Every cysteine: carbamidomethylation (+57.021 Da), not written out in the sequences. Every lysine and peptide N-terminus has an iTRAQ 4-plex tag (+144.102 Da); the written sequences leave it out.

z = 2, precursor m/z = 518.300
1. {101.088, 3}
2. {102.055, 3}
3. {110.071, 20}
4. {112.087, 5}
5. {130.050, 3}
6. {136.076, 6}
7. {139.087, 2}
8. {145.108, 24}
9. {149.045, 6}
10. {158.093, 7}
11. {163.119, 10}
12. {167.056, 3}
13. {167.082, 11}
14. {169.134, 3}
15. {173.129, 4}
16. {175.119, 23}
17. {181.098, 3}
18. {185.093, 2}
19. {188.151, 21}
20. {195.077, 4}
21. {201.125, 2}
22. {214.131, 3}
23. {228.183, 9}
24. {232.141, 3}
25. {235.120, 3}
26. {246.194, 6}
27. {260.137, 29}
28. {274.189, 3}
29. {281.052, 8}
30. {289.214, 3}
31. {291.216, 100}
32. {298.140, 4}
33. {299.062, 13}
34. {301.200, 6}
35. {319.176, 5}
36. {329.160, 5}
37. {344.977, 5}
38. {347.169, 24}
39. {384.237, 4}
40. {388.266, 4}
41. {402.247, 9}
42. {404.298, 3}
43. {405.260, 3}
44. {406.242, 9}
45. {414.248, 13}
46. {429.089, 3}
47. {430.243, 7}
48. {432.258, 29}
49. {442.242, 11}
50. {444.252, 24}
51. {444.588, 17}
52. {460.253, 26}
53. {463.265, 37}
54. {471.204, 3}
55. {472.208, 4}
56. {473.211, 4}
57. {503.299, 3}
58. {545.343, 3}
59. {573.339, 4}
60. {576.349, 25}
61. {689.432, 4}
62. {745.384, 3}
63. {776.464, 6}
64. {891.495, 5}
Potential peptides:
#1 DSLLGDK (50%)
#2 DSLIGDK (50%)
The sequence fits with Ile and with Leu.
Observed mass: 1034.585 Da
Peak annotations (top candidate):
intact tag 145.108
internal-SL-CO 173.129
internal-SL 201.125
a1 232.141
b1 260.137
y1-NH3 274.189
y1 291.216
a2 319.176
b2-H2O 329.160
b2 347.169
y2 406.242
a3 432.258
b3-H2O 442.242
b3 460.253
y3 463.265
a4 545.343
b4 573.339
y4 576.349
y5 689.432
b6 745.384
y6 776.464

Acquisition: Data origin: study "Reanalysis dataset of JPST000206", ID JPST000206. Sample: Homo sapiens. Sample details: strain: HCT116; material: cells; extract: IMAC phosphopeptide enrichment; itraq mix: metastatic clone (116, 117) and non-metastatic parent clone (114, 115). Enzymatic digestion was performed using trypsin. For these measurements the instrument was LTQ Orbitrap Velos.